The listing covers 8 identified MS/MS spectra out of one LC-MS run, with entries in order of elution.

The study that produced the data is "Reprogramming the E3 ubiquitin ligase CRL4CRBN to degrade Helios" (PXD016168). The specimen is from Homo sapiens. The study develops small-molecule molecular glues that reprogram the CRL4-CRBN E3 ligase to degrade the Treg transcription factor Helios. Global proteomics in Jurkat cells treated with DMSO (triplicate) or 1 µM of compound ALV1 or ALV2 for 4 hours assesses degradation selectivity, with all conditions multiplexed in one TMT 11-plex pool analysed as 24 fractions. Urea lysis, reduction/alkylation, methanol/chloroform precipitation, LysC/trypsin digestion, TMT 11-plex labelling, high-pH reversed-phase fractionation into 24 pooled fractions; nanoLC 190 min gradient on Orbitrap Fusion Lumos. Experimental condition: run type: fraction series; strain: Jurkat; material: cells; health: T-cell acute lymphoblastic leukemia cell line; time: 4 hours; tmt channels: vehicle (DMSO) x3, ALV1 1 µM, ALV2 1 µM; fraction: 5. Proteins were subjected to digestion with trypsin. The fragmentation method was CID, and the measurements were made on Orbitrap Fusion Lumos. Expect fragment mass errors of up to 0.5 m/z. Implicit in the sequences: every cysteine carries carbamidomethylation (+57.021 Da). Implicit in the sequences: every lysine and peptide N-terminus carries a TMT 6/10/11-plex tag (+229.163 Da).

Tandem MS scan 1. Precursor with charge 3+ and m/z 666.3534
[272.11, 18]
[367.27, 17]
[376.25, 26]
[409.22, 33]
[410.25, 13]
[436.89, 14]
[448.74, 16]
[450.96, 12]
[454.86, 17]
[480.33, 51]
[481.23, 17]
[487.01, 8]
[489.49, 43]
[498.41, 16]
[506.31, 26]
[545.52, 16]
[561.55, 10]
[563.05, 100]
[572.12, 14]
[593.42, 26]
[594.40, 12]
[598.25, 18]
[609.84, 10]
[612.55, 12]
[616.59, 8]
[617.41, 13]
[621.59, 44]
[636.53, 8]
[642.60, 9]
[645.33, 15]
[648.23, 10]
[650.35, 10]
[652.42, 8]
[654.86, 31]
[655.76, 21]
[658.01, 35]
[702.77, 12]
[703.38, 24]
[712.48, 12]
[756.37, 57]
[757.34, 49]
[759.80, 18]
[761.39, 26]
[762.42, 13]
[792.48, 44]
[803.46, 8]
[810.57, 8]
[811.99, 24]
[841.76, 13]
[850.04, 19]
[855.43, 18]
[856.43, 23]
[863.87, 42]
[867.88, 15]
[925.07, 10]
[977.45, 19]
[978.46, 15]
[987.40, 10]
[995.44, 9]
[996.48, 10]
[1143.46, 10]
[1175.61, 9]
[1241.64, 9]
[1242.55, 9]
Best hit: QSSTQFSFVYLAHPR (prob. 99%)
Theoretical neutral mass: 1996.0370 Da
Bonds covered: 9 of 14
Source protein: DmX-like protein 2 (DMXL2, Q8TDJ6)
Order not shown by the fragments: Q1-Q5, P14-R15
Explained peaks:
[272.11, 18] y2
[367.27, 17] ?
[376.25, 26] ?
[409.22, 33] y3
[410.25, 13] ?
[436.89, 14] ?
[448.74, 16] ?
[450.96, 12] ?
[454.86, 17] ?
[480.33, 51] y4
[481.23, 17] y4+i
[487.01, 8] ?
[489.49, 43] y12(3+) or b7-H2O(2+)
[498.41, 16] b7(2+)
[506.31, 26] ?
[545.52, 16] y9(2+)
[561.55, 10] ?
[563.05, 100] b8-H2O(2+)
[572.12, 14] b8(2+)
[593.42, 26] y5
[594.40, 12] y5+i
[598.25, 18] ?
[609.84, 10] ?
[612.55, 12] b9-H2O(2+)
[616.59, 8] ?
[617.41, 13] ?
[621.59, 44] b9(2+)
[636.53, 8] ?
[642.60, 9] ?
[645.33, 15] ?
[648.23, 10] ?
[650.35, 10] ?
[652.42, 8] ?
[654.86, 31] ?
[655.76, 21] ?
[658.01, 35] ?
[702.77, 12] b10(2+)
[703.38, 24] ?
[712.48, 12] ?
[756.37, 57] y6
[757.34, 49] ?
[759.80, 18] ?
[761.39, 26] b5
[762.42, 13] b5+i
[792.48, 44] ?
[803.46, 8] ?
[810.57, 8] ?
[811.99, 24] ?
[841.76, 13] ?
[850.04, 19] ?
[855.43, 18] y7
[856.43, 23] ?
[863.87, 42] b13(2+)
[867.88, 15] ?
[925.07, 10] ?
[977.45, 19] b7-H2O
[978.46, 15] b7-H2O+i
[987.40, 10] ?
[995.44, 9] b7
[996.48, 10] ?
[1143.46, 10] ?
[1175.61, 9] ?
[1241.64, 9] b9
[1242.55, 9] ?

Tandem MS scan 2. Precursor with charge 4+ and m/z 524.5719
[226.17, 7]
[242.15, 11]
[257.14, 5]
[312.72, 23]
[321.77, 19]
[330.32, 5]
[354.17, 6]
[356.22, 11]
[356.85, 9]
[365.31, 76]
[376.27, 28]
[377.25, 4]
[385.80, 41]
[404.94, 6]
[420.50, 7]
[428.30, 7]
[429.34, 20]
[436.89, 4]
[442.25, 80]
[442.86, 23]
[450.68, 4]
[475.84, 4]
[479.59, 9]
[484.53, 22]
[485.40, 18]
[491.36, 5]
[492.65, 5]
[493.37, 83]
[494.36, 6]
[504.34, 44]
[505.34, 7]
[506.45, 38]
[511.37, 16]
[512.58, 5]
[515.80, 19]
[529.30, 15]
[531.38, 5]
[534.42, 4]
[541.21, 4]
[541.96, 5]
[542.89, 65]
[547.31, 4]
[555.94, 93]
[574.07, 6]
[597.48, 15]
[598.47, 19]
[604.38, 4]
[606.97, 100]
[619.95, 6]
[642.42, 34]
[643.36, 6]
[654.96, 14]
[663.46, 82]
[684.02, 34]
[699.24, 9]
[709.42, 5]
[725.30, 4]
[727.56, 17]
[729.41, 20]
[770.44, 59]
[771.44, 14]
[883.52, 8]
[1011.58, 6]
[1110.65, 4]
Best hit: VVTIQLQVQQPQQK (prob. 99%)
Theoretical neutral mass: 2094.2567 Da
Bonds covered: 11 of 13
Source protein: Chromodomain-helicase-DNA-binding protein 8 (CHD8, Q9HCK8)
Order not shown by the fragments: V1-V2, P11-Q12
Explained peaks:
[226.17, 7] ?
[242.15, 11] ?
[257.14, 5] ?
[312.72, 23] ?
[321.77, 19] b4(2+)
[330.32, 5] ?
[354.17, 6] ?
[356.22, 11] ?
[356.85, 9] ?
[365.31, 76] y4(2+)
[376.27, 28] y1
[377.25, 4] y1+i
[385.80, 41] b5(2+)
[404.94, 6] ?
[420.50, 7] ?
[428.30, 7] b2
[429.34, 20] y5(2+)
[436.89, 4] ?
[442.25, 80] b6(2+)
[442.86, 23] ?
[450.68, 4] ?
[475.84, 4] ?
[479.59, 9] ?
[484.53, 22] ?
[485.40, 18] ?
[491.36, 5] ?
[492.65, 5] ?
[493.37, 83] y6(2+)
[494.36, 6] ?
[504.34, 44] y2
[505.34, 7] y2+i
[506.45, 38] b7(2+)
[511.37, 16] b3-H2O
[512.58, 5] ?
[515.80, 19] ?
[529.30, 15] b3
[531.38, 5] ?
[534.42, 4] ?
[541.21, 4] ?
[541.96, 5] ?
[542.89, 65] y7(2+)
[547.31, 4] ?
[555.94, 93] b8(2+)
[574.07, 6] ?
[597.48, 15] ?
[598.47, 19] ?
[604.38, 4] ?
[606.97, 100] y8(2+)
[619.95, 6] b9(2+)
[642.42, 34] b4
[643.36, 6] b4+i
[654.96, 14] ?
[663.46, 82] y9(2+)
[684.02, 34] b10(2+)
[699.24, 9] ?
[709.42, 5] ?
[725.30, 4] ?
[727.56, 17] y10(2+)
[729.41, 20] y4
[770.44, 59] b5
[771.44, 14] b5+i
[883.52, 8] b6
[1011.58, 6] b7
[1110.65, 4] b8

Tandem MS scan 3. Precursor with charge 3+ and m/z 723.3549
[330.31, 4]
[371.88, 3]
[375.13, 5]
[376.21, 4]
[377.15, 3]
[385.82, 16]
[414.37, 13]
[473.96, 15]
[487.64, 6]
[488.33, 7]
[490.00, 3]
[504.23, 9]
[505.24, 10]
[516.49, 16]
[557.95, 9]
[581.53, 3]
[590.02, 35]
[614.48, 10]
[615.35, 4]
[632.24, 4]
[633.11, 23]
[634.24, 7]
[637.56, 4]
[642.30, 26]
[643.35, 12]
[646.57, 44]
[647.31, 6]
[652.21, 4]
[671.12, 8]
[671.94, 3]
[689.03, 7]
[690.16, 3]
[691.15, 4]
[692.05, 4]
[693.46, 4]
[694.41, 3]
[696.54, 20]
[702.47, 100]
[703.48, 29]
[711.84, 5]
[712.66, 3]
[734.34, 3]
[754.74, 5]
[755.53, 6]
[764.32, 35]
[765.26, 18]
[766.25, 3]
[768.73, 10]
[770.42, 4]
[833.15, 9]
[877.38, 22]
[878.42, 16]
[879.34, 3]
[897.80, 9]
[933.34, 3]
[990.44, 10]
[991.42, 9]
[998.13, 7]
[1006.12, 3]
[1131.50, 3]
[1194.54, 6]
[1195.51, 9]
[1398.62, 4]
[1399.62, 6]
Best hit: FQHQGFGM(+15.99)LLMEEAER (prob. 99%)
Theoretical neutral mass: 2167.0393 Da
Bonds covered: 12 of 15
Source protein: Elongator complex protein 3 (ELP3, Q9H9T3)
Order not shown by the fragments: F1-Q2, A14-R16
Explained peaks:
[330.31, 4] ?
[371.88, 3] ?
[375.13, 5] y3
[376.21, 4] ?
[377.15, 3] ?
[385.82, 16] b4(2+)
[414.37, 13] b5(2+)
[473.96, 15] ?
[487.64, 6] ?
[488.33, 7] ?
[490.00, 3] ?
[504.23, 9] y4
[505.24, 10] b2
[516.49, 16] b7(2+)
[557.95, 9] ?
[581.53, 3] ?
[590.02, 35] b8(2+)
[614.48, 10] ?
[615.35, 4] ?
[632.24, 4] ?
[633.11, 23] y5
[634.24, 7] y5+i
[637.56, 4] ?
[642.30, 26] b3
[643.35, 12] b3+i
[646.57, 44] b9(2+)
[647.31, 6] ?
[652.21, 4] ?
[671.12, 8] ?
[671.94, 3] ?
[689.03, 7] ?
[690.16, 3] ?
[691.15, 4] ?
[692.05, 4] ?
[693.46, 4] ?
[694.41, 3] ?
[696.54, 20] ?
[702.47, 100] b10(2+)
[703.48, 29] ?
[711.84, 5] ?
[712.66, 3] ?
[734.34, 3] ?
[754.74, 5] ?
[755.53, 6] ?
[764.32, 35] y6
[765.26, 18] y6+i
[766.25, 3] ?
[768.73, 10] b11(2+)
[770.42, 4] b4
[833.15, 9] b12(2+)
[877.38, 22] y7
[878.42, 16] y7+i
[879.34, 3] ?
[897.80, 9] b13(2+)
[933.34, 3] ?
[990.44, 10] y8
[991.42, 9] ?
[998.13, 7] ?
[1006.12, 3] ?
[1131.50, 3] ?
[1194.54, 6] y10
[1195.51, 9] ?
[1398.62, 4] y12
[1399.62, 6] ?

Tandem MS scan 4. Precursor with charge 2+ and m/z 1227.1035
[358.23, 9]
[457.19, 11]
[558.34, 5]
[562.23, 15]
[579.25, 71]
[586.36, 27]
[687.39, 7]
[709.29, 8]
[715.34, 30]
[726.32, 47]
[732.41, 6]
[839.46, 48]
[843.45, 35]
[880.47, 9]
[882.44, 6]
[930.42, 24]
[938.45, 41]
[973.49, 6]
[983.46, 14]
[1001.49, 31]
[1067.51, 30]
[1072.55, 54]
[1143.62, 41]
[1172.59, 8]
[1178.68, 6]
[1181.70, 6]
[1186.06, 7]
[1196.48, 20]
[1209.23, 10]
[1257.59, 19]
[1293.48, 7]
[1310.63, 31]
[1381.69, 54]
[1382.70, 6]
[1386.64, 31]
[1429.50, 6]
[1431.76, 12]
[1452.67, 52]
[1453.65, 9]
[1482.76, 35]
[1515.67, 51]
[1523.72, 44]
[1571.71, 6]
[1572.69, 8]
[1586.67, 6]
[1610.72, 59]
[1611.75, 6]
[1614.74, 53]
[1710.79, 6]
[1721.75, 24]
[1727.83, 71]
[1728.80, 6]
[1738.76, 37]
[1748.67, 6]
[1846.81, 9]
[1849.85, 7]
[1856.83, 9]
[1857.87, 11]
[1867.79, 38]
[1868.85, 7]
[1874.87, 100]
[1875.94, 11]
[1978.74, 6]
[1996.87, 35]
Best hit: QVEEQSAAANEEVLFPFCR (prob. 99%)
Theoretical neutral mass: 2452.1896 Da
Bonds covered: 15 of 18
Source protein: Centrosomal protein of 170 kDa (CEP170, Q5SW79)
Order not shown by the fragments: P16-R19
Explained peaks:
[358.23, 9] b1
[457.19, 11] b2
[558.34, 5] a3
[562.23, 15] y4-NH3
[579.25, 71] y4
[586.36, 27] b3
[687.39, 7] a4
[709.29, 8] y5-NH3
[715.34, 30] b4
[726.32, 47] y5
[732.41, 6] ?
[839.46, 48] y6
[843.45, 35] b5
[880.47, 9] ?
[882.44, 6] ?
[930.42, 24] b6
[938.45, 41] y7
[973.49, 6] a7
[983.46, 14] b7-H2O
[1001.49, 31] b7
[1067.51, 30] y8
[1072.55, 54] b8
[1143.62, 41] b9
[1172.59, 8] ?
[1178.68, 6] y9-H2O
[1181.70, 6] ?
[1186.06, 7] ?
[1196.48, 20] y9
[1209.23, 10] ?
[1257.59, 19] b10
[1293.48, 7] y10-NH3
[1310.63, 31] y10
[1381.69, 54] y11
[1382.70, 6] y11+i
[1386.64, 31] b11
[1429.50, 6] ?
[1431.76, 12] ?
[1452.67, 52] y12
[1453.65, 9] y12+i
[1482.76, 35] ?
[1515.67, 51] b12
[1523.72, 44] y13
[1571.71, 6] ?
[1572.69, 8] ?
[1586.67, 6] a13
[1610.72, 59] y14
[1611.75, 6] y14+i
[1614.74, 53] b13
[1710.79, 6] b14-NH3
[1721.75, 24] y15-NH3
[1727.83, 71] b14
[1728.80, 6] b14+i
[1738.76, 37] y15
[1748.67, 6] ?
[1846.81, 9] ?
[1849.85, 7] y16-H2O
[1856.83, 9] b15-H2O
[1857.87, 11] b15-NH3
[1867.79, 38] y16
[1868.85, 7] y16+i
[1874.87, 100] b15
[1875.94, 11] b15+i
[1978.74, 6] y17-H2O
[1996.87, 35] y17

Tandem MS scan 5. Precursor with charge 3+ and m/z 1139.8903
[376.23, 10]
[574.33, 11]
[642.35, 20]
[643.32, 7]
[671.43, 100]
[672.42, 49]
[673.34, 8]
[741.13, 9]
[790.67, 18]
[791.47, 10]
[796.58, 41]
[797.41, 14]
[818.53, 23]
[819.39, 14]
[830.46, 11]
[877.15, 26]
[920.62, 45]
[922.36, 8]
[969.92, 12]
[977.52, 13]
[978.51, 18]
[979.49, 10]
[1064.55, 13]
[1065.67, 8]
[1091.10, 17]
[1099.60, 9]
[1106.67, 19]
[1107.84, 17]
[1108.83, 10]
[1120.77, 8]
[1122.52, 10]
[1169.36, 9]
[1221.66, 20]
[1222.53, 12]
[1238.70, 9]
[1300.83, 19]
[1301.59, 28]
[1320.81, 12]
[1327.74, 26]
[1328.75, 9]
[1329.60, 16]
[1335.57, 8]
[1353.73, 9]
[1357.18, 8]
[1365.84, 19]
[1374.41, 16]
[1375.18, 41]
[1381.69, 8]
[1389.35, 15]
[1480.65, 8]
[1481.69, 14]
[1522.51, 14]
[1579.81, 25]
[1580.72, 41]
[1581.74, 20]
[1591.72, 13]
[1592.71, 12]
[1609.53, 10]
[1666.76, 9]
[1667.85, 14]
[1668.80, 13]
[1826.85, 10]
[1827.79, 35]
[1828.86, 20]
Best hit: EVAISTFSSSNQVSCPLCDQCFPPTK (prob. 99%)
Theoretical neutral mass: 3416.6456 Da
Bonds covered: 17 of 25
Source protein: BRCA1-A complex subunit RAP80 (UIMC1, Q96RL1)
Order not shown by the fragments: E1-I4, S5-T6, N11-Q12, P16-L17, P24-T25
Explained peaks:
[376.23, 10] y1
[574.33, 11] y3
[642.35, 20] b4
[643.32, 7] b4+i
[671.43, 100] y4
[672.42, 49] y4+i
[673.34, 8] ?
[741.13, 9] ?
[790.67, 18] b13(2+)
[791.47, 10] ?
[796.58, 41] y11(2+)
[797.41, 14] ?
[818.53, 23] y5
[819.39, 14] y5+i
[830.46, 11] b6
[877.15, 26] ?
[920.62, 45] ?
[922.36, 8] ?
[969.92, 12] y14(2+)
[977.52, 13] b7
[978.51, 18] y6
[979.49, 10] y6+i
[1064.55, 13] b8
[1065.67, 8] b8+i
[1091.10, 17] ?
[1099.60, 9] ?
[1106.67, 19] y7
[1107.84, 17] ?
[1108.83, 10] ?
[1120.77, 8] ?
[1122.52, 10] ?
[1169.36, 9] ?
[1221.66, 20] y8
[1222.53, 12] y8+i
[1238.70, 9] b10
[1300.83, 19] b21(2+)
[1301.59, 28] ?
[1320.81, 12] ?
[1327.74, 26] ?
[1328.75, 9] ?
[1329.60, 16] ?
[1335.57, 8] ?
[1353.73, 9] ?
[1357.18, 8] ?
[1365.84, 19] ?
[1374.41, 16] b22(2+)
[1375.18, 41] ?
[1381.69, 8] y9
[1389.35, 15] ?
[1480.65, 8] b12 or y24(2+)
[1481.69, 14] ?
[1522.51, 14] ?
[1579.81, 25] b13
[1580.72, 41] ?
[1581.74, 20] ?
[1591.72, 13] y11
[1592.71, 12] y11+i
[1609.53, 10] ?
[1666.76, 9] b14
[1667.85, 14] ?
[1668.80, 13] ?
[1826.85, 10] b15
[1827.79, 35] ?
[1828.86, 20] ?

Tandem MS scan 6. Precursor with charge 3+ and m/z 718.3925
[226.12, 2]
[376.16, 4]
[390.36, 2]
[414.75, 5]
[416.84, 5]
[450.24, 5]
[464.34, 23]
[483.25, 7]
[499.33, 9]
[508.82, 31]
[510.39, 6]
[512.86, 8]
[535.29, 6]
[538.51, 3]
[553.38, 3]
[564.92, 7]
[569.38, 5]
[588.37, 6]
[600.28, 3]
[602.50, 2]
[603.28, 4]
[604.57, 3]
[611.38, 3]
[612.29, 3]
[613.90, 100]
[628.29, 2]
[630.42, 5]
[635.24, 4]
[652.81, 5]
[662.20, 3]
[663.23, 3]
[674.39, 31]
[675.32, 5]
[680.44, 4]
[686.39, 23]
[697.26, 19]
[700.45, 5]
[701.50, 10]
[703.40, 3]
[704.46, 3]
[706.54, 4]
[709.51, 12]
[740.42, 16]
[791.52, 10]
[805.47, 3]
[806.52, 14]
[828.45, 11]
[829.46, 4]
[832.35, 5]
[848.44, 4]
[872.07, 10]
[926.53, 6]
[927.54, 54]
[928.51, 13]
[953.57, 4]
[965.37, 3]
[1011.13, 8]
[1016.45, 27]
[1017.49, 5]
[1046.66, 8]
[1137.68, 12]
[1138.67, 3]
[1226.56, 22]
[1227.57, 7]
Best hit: YPLAPGVPLPSPQDLM(+15.99)GR (prob. 90%)
Theoretical neutral mass: 2152.1554 Da
Bonds covered: 6 of 17
Source protein: 1-phosphatidylinositol 4,5-bisphosphate phosphodiesterase beta-3 (PLCB3, Q01970)
Order not shown by the fragments: Y1-L3, P5-G6, P8-L9, P10-S11, P12-R18
Explained peaks:
[226.12, 2] ?
[376.16, 4] ?
[390.36, 2] ?
[414.75, 5] ?
[416.84, 5] ?
[450.24, 5] ?
[464.34, 23] b7(2+)
[483.25, 7] ?
[499.33, 9] ?
[508.82, 31] y9(2+)
[510.39, 6] ?
[512.86, 8] ?
[535.29, 6] ?
[538.51, 3] ?
[553.38, 3] ?
[564.92, 7] ?
[569.38, 5] b9(2+)
[588.37, 6] ?
[600.28, 3] ?
[602.50, 2] ?
[603.28, 4] b3
[604.57, 3] ?
[611.38, 3] ?
[612.29, 3] ?
[613.90, 100] y11(2+)
[628.29, 2] ?
[630.42, 5] ?
[635.24, 4] ?
[652.81, 5] ?
[662.20, 3] ?
[663.23, 3] y12(2+)
[674.39, 31] b4
[675.32, 5] b4+i
[680.44, 4] ?
[686.39, 23] ?
[697.26, 19] ?
[700.45, 5] ?
[701.50, 10] ?
[703.40, 3] ?
[704.46, 3] ?
[706.54, 4] ?
[709.51, 12] ?
[740.42, 16] y14(2+)
[791.52, 10] ?
[805.47, 3] ?
[806.52, 14] ?
[828.45, 11] b6
[829.46, 4] b6+i
[832.35, 5] y7
[848.44, 4] ?
[872.07, 10] y17-H2O(2+)
[926.53, 6] ?
[927.54, 54] b7
[928.51, 13] b7+i
[953.57, 4] ?
[965.37, 3] ?
[1011.13, 8] ?
[1016.45, 27] y9
[1017.49, 5] y9+i
[1046.66, 8] ?
[1137.68, 12] b9
[1138.67, 3] b9+i
[1226.56, 22] y11
[1227.57, 7] y11+i

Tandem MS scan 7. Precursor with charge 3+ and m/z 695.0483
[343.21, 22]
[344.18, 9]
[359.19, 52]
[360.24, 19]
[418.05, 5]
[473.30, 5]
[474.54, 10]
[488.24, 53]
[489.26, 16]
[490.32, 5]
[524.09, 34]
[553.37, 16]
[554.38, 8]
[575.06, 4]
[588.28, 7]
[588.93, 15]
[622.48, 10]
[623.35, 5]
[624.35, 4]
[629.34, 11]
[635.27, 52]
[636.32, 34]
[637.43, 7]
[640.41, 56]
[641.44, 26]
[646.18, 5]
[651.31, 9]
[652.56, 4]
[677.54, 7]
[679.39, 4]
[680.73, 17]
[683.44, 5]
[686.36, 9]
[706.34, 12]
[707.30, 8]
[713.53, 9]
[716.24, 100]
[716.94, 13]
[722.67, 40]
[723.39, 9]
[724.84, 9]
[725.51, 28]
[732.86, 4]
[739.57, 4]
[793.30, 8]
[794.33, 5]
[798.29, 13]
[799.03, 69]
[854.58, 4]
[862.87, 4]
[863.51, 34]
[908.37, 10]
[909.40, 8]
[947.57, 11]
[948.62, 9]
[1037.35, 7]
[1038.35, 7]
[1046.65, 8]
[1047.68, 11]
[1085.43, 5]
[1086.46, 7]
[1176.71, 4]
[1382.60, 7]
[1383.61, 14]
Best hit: LPLSPPLVEDSAFEPSR (prob. 99%)
Theoretical neutral mass: 2082.1200 Da
Bonds covered: 11 of 16
Source protein: Molybdopterin synthase catalytic subunit (MOCS2, O96007)
Order not shown by the fragments: P2-L3, P5-L7, P15-R17
Explained peaks:
[343.21, 22] b1
[344.18, 9] ?
[359.19, 52] y3
[360.24, 19] ?
[418.05, 5] ?
[473.30, 5] ?
[474.54, 10] ?
[488.24, 53] y4
[489.26, 16] y4+i
[490.32, 5] ?
[524.09, 34] b8(2+)
[553.37, 16] b3
[554.38, 8] b3+i
[575.06, 4] ?
[588.28, 7] b9(2+)
[588.93, 15] ?
[622.48, 10] b4-H2O
[623.35, 5] b4-H2O+i
[624.35, 4] ?
[629.34, 11] ?
[635.27, 52] y5
[636.32, 34] ?
[637.43, 7] ?
[640.41, 56] b4
[641.44, 26] b4+i
[646.18, 5] ?
[651.31, 9] ?
[652.56, 4] ?
[677.54, 7] ?
[679.39, 4] ?
[680.73, 17] ?
[683.44, 5] ?
[686.36, 9] ?
[706.34, 12] y6
[707.30, 8] ?
[713.53, 9] y13-H2O(2+)
[716.24, 100] ?
[716.94, 13] ?
[722.67, 40] y13(2+)
[723.39, 9] ?
[724.84, 9] b12(2+)
[725.51, 28] ?
[732.86, 4] ?
[739.57, 4] ?
[793.30, 8] y7
[794.33, 5] y7+i
[798.29, 13] b13(2+)
[799.03, 69] ?
[854.58, 4] ?
[862.87, 4] ?
[863.51, 34] ?
[908.37, 10] y8
[909.40, 8] ?
[947.57, 11] b7
[948.62, 9] ?
[1037.35, 7] y9
[1038.35, 7] ?
[1046.65, 8] b8
[1047.68, 11] ?
[1085.43, 5] ?
[1086.46, 7] ?
[1176.71, 4] ?
[1382.60, 7] ?
[1383.61, 14] ?

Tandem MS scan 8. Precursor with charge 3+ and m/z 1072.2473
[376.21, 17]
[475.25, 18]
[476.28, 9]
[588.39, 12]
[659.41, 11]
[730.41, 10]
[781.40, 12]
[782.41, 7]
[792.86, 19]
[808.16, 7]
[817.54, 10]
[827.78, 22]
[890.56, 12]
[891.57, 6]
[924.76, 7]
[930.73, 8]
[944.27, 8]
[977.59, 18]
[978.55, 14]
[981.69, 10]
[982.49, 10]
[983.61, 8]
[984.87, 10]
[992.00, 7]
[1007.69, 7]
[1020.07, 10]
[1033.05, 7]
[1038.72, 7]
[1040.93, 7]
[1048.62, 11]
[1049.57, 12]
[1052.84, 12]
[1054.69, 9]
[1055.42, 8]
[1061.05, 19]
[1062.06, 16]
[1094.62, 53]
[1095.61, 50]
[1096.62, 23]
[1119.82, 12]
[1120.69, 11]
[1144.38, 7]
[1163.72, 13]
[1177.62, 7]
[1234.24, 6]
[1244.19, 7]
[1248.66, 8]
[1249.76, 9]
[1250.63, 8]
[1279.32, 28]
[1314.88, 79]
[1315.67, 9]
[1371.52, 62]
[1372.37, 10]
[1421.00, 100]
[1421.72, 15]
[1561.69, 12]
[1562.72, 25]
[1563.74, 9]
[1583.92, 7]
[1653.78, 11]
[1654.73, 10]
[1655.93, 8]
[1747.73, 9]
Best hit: HLLSLMGIPYLDAPSEAEASCAALVK (prob. 99%)
Theoretical neutral mass: 3213.7183 Da
Bonds covered: 15 of 25
Source protein: Flap endonuclease 1 (FEN1, P39748)
Order not shown by the fragments: H1-M6, P9-L11, D12-A13, P14-E16
Explained peaks:
[376.21, 17] y1
[475.25, 18] y2
[476.28, 9] ?
[588.39, 12] y3
[659.41, 11] y4
[730.41, 10] y5
[781.40, 12] y13(2+)
[782.41, 7] ?
[792.86, 19] ?
[808.16, 7] ?
[817.54, 10] ?
[827.78, 22] b13(2+)
[890.56, 12] y6
[891.57, 6] y6+i
[924.76, 7] b6
[930.73, 8] ?
[944.27, 8] ?
[977.59, 18] y7
[978.55, 14] y7+i
[981.69, 10] b7
[982.49, 10] ?
[983.61, 8] ?
[984.87, 10] ?
[992.00, 7] ?
[1007.69, 7] ?
[1020.07, 10] ?
[1033.05, 7] ?
[1038.72, 7] ?
[1040.93, 7] ?
[1048.62, 11] y8
[1049.57, 12] ?
[1052.84, 12] ?
[1054.69, 9] ?
[1055.42, 8] ?
[1061.05, 19] y18(2+)
[1062.06, 16] ?
[1094.62, 53] b8
[1095.61, 50] ?
[1096.62, 23] ?
[1119.82, 12] b19(2+)
[1120.69, 11] ?
[1144.38, 7] ?
[1163.72, 13] ?
[1177.62, 7] y9
[1234.24, 6] b21-H2O(2+)
[1244.19, 7] ?
[1248.66, 8] y10
[1249.76, 9] ?
[1250.63, 8] ?
[1279.32, 28] ?
[1314.88, 79] ?
[1315.67, 9] ?
[1371.52, 62] ?
[1372.37, 10] ?
[1421.00, 100] ?
[1421.72, 15] ?
[1561.69, 12] y13
[1562.72, 25] ?
[1563.74, 9] ?
[1583.92, 7] ?
[1653.78, 11] b13
[1654.73, 10] b13+i
[1655.93, 8] ?
[1747.73, 9] y15